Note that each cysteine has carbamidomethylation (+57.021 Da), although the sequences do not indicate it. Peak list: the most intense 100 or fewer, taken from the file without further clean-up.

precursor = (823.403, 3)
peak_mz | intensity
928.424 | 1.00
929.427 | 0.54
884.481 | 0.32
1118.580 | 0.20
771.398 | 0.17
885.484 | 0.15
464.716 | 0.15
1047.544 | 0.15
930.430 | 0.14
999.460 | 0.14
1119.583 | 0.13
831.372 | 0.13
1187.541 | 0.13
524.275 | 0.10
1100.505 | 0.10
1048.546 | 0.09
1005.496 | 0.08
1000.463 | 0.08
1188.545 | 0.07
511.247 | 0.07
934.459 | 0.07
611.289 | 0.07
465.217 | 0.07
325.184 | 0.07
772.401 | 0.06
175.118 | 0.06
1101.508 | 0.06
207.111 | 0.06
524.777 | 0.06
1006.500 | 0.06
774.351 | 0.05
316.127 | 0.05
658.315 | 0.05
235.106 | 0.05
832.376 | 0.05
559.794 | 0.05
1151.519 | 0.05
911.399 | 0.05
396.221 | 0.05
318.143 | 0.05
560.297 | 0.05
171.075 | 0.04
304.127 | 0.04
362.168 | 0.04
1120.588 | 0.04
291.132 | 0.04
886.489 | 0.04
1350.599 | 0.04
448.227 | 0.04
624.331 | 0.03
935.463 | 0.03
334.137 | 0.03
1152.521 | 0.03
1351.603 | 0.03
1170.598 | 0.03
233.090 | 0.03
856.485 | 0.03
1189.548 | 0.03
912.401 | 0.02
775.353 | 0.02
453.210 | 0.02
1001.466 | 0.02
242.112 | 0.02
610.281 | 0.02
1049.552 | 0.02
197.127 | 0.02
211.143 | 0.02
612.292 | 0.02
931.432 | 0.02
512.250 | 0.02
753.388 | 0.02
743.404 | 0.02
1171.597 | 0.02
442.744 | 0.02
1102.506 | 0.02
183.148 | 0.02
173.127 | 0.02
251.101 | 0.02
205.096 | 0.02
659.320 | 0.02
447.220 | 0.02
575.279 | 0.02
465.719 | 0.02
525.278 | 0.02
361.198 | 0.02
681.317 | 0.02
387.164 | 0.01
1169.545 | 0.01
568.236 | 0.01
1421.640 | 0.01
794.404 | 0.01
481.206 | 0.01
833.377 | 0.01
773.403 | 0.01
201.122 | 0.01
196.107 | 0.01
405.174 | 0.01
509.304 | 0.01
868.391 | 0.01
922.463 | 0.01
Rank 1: IPVQADFLYAYSTAPGYYSWR - secure, 99%
Share of listed intensity explained: 83% | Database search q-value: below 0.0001 | Protein match: Caspase-3 (CASP3, A0A671VEE6) | Protein positions: 200-220 | Protein's organism: Sparus aurata | Precursor neutral mass: 2467.187 Da | Order not shown by the fragments: I1-P2, V3-A5
Ions assigned:
175.118: y1
183.148: a2
197.127: int(PV)
207.111: int(YA-CO)
211.143: b2
233.090: int(YS-H2O)
235.106: int(YA)
251.101: int(YS)
318.143: int(PGY)
325.184: int(PVQ)
334.137: int(ADF)
361.198: y2
396.221: int(PVQA)
447.220: int(ADFL)
448.227: y3
464.716: y7 2+
465.217: y7 2+ 13C
465.719: y7 2+ 13C2
481.206: int(PGYY)
509.304: b5
511.247: int(LYAY)
512.250: int(LYAY) 13C
568.236: int(PGYYS)
611.289: y4
612.292: y4 13C
624.331: b6
658.315: int(PVQADF)
659.320: int(PVQADF) 13C
743.404: a7
753.388: b7-H2O
771.398: b7
772.401: b7 13C
773.403: b7 13C2
774.351: y5
775.353: y5 13C
831.372: y6
832.376: y6 13C
833.377: y6 13C2
856.485: a8
884.481: b8
885.484: b8 13C
886.489: b8 13C2
911.399: y7-NH3
912.401: y7-NH3 13C
928.424: y7
929.427: y7 13C
930.430: y7 13C2
931.432: y7 13C3
999.460: y8
1000.463: y8 13C
1001.466: y8 13C2
1047.544: b9
1048.546: b9 13C
1049.552: b9 13C2
1100.505: y9
1101.508: y9 13C
1102.506: y9 13C2
1118.580: b10
1119.583: b10 13C
1120.588: b10 13C2
1187.541: y10
1188.545: y10 13C
1189.548: y10 13C2
1350.599: y11
1351.603: y11 13C
1421.640: y12

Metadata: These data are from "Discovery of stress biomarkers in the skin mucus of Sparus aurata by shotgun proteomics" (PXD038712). Sample from Sparus aurata. Conditions of this sample: material: skin mucus; treatment: hypoxia. For digestion, trypsin was used. MS used: Q Exactive.